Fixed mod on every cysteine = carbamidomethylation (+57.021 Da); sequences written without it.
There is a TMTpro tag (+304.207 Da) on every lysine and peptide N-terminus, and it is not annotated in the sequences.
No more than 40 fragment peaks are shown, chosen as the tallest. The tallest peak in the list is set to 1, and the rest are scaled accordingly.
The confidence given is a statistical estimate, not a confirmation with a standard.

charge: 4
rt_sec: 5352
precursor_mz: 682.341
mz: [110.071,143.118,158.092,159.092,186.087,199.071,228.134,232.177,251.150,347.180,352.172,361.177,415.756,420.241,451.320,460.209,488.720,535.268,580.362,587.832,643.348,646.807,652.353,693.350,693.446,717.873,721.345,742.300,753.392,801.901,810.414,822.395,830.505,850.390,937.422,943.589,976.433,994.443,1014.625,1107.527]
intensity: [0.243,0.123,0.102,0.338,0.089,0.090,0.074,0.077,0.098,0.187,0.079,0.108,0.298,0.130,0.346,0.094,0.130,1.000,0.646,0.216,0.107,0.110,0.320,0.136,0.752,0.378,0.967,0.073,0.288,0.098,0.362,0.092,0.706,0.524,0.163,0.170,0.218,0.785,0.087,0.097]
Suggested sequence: DDWESGLNAMECALHLEK 99%
Modifications: only the fixed ones; Theoretical neutral mass: 2725.3337 Da; Explained intensity: 90%; Bond coverage: 17 of 17; Protein match: Ferritin heavy chain (Fth1, P09528); Protein positions: 92-109
What each peak is:
535.27  b2
721.35  b3
994.44  b6
693.45  y3
830.51  y4
580.36  y2
850.39  b4
717.87  y9(2+)
810.41  y11(2+)
451.32  y1
159.09  imm W
652.35  y8(2+)
415.76  y4(2+)
753.39  y10(2+)
110.07  imm H
976.43  b6-H2O
587.83  y7(2+)
943.59  y5
937.42  b5
693.35  a3
420.24  b1
643.35  y8-H2O(2+)
158.09  int. NA-CO
801.90  y11-NH3(2+)
251.15  int. LH
1107.53  b7
822.40  a4
186.09  int. NA
1014.63  y6
228.13  int. LN

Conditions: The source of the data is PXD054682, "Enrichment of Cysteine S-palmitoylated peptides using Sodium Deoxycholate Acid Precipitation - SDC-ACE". Species listed for the study: Acyrthosiphon pisum and Mus musculus. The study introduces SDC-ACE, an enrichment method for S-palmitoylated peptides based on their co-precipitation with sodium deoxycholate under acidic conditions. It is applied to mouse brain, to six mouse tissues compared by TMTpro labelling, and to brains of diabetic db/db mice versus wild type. Recorded for this sample: material: tissue membrane protein fraction (pooled TMT mix of six tissues); tmt channels: kidney, heart, brain, liver, brown adipose tissue, white adipose tissue (2 replicates each), tissue mixture; extract: SDC-ACE enriched de-palmitoylated peptides; method: TMTpro labelling, high pH RP fractionation, Orbitrap Exploris 480, HCD; fraction: high pH fraction 05. The digestion used trypsin. Note that fragmentation was by HCD.